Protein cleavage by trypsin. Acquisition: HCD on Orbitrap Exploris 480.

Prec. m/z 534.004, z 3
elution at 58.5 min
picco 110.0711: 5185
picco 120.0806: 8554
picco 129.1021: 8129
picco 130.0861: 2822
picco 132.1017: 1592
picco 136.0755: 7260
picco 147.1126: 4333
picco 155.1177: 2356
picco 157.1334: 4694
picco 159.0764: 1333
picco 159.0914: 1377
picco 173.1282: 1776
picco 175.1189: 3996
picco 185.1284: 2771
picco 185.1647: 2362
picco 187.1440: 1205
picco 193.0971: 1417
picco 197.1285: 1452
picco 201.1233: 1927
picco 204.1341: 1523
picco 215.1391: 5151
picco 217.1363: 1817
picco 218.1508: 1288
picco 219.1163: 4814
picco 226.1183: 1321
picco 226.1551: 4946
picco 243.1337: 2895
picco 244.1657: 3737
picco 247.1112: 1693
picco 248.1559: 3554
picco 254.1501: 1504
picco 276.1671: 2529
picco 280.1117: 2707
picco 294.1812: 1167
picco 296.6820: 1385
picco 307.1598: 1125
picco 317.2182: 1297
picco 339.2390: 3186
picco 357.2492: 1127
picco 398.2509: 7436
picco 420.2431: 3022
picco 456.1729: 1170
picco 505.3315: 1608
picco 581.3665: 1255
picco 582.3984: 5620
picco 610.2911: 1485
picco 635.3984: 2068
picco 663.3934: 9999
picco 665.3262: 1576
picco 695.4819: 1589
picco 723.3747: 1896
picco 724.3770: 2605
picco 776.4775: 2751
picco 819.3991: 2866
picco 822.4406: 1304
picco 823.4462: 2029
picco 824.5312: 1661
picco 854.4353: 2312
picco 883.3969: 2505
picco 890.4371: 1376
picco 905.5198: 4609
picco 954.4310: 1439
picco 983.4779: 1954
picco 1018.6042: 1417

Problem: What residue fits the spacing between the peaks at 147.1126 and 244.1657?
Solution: A residue mass of 97.0528, that of proline (P), matches the observed gap of 97.0531.

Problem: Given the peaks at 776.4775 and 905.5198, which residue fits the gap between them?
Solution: Gap: 129.0423 | Match: glutamate (E) | Residue mass: 129.0426

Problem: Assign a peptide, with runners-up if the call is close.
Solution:
1. RQLPPALELPKLPK	99%

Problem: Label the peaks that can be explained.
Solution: y1-H2O (129.1021); y1-NH3 (130.0861); y1 (147.1126); y2-H2O (226.1551); y2 (244.1657); b4 2+ (248.1559); b5 2+ (296.6820); y3-H2O (339.2390); y3 (357.2492); b3 (398.2509); y5 (582.3984); a6 (635.3984); b6 (663.3934); y6 (695.4819); b7 (776.4775); y7 (824.5312); b8 (905.5198); b9 (1018.6042)